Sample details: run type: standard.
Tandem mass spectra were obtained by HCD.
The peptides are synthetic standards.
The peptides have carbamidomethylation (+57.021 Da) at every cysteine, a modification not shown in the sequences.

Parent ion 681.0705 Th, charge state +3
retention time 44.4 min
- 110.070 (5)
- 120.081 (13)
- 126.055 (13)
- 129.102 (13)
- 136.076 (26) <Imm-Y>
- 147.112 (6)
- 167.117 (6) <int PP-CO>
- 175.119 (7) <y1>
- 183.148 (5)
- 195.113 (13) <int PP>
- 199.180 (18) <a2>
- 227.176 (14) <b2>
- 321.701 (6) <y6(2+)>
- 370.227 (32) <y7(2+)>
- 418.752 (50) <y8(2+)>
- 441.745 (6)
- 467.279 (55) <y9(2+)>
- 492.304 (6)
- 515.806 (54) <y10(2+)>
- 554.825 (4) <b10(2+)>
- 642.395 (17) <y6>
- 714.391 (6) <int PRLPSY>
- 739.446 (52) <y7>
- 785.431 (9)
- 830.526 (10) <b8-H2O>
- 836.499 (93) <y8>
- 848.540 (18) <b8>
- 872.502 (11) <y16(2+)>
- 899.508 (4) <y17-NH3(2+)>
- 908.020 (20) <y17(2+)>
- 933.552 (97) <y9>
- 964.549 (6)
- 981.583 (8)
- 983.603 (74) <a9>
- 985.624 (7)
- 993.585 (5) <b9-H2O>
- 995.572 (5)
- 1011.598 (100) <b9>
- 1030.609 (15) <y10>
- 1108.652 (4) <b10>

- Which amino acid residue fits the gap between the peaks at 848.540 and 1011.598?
  Subtraction gives 163.058, which matches the residue mass of tyrosine (Y) (163.063).

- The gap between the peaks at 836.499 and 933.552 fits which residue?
  Gap of 97.053 observed, consistent with residue mass 97.053 for proline (P).

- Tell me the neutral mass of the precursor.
  2040.190 Da, the result of (m/z minus 1.00728) times 3.

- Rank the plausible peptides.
  LLAPRLPSYPPPPPTVGLR
Chance of being right: 0.99